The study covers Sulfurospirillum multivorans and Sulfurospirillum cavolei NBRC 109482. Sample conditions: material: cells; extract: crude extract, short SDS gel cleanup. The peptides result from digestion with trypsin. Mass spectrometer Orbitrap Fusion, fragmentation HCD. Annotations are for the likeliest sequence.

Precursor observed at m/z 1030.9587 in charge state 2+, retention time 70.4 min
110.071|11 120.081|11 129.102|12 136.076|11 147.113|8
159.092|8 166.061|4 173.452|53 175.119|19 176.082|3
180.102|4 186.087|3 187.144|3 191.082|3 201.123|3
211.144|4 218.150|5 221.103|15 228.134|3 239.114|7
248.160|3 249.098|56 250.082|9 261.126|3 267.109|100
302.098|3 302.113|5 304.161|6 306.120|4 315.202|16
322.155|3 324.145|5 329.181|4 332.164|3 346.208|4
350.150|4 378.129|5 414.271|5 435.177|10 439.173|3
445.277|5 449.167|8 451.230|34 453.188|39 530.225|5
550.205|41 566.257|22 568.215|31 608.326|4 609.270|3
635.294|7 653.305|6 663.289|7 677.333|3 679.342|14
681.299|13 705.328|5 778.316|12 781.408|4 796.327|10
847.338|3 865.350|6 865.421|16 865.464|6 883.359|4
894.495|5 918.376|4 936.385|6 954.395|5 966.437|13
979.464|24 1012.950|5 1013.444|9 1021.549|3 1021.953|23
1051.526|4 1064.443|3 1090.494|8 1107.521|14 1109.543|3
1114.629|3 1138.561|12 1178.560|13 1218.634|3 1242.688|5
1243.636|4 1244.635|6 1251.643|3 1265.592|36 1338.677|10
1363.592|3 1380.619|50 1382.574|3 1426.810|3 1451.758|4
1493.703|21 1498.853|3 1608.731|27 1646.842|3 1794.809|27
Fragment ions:
* 175.119 = y1
* 304.161 = y2
* 451.230 = y3
* 566.257 = y4
* 679.342 = y5
* 865.421 = y6
* 979.464 = y7
* 1107.521 = y8
* 1178.560 = y9
* 1265.592 = y10
* 1380.619 = y11
* 1493.703 = y12
* 1608.731 = y13
* 1794.809 = y14
* 966.437 = y15^2
* 267.109 = b2
* 453.188 = b3
* 568.215 = b4
* 681.299 = b5
* 796.327 = b6
* 883.359 = b7
* 954.395 = b8
* 1382.574 = b11
* 1090.494 = y8-17
* 1363.592 = y11-17
* 249.098 = b2-18
* 435.177 = b3-18
* 550.205 = b4-18
* 663.289 = b5-18
* 778.316 = b6-18
* 865.350 = b7-18
* 936.385 = b8-18
* 1064.443 = b9-18
* 239.114 = a2
* 653.305 = a5
* 1021.953 = parent-18^2
* 302.113 = int WD
* 324.145 = int HW
* 439.173 = int HWD
* 530.225 = int WDID
* 110.071 = imm. H
* 120.081 = imm. F
* 159.092 = imm. W
Peptide: EHWDIDSAQNWIDFER - 0.99
Modified residues: none
Theoretical neutral mass: 2059.9024 Da
Precursor error: +0.2 ppm
Share of listed intensity explained: 70%
Bonds covered: 15 of 15
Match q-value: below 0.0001
Organism: Sulfurospirillum multivorans
Residues whose order the peaks leave open: none